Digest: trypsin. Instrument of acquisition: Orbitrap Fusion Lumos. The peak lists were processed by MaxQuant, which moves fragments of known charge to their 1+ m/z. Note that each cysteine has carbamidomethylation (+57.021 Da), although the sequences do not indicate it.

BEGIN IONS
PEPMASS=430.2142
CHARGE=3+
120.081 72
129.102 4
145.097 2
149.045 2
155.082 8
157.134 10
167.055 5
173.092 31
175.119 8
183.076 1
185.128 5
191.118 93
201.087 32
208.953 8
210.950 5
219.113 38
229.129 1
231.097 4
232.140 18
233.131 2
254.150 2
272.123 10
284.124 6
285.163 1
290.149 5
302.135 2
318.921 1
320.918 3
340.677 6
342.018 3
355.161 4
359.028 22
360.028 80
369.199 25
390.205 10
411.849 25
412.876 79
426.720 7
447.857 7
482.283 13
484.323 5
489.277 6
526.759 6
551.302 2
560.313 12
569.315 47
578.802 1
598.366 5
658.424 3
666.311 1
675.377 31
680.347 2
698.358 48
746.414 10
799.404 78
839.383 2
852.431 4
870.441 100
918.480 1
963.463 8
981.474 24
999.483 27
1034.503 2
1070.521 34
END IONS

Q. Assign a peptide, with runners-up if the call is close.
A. AFAEATESLHGR
Match confidence: confident
Next best: nothing close

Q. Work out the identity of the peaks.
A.
immonium F: 120.081
internal-AT-28: 145.097
internal-AT-18: 155.082
internal-AT: 173.092
y1: 175.119
internal-AE-18: 183.076
a2: 191.118
internal-AE: 201.087
b2: 219.113
internal-TE: 231.097
y2: 232.140
y4-17^2+: 233.131
internal-AEA: 272.123
internal-EAT-18: 284.124
y5^2+: 285.163
b3: 290.149
internal-EAT: 302.135
y6-18^2+: 340.677
y3: 369.199
y8-18^2+: 426.720
y4: 482.283
y10-18^2+: 526.759
y5-18: 551.302
y5: 569.315
y6-18: 680.347
y6: 698.358
y7: 799.404
y8-18: 852.431
y8: 870.441
y9-18: 981.474
y9: 999.483
y10: 1070.521

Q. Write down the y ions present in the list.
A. y1, y2, y3, y4, y5, y6, y7, y8, y9 and y10.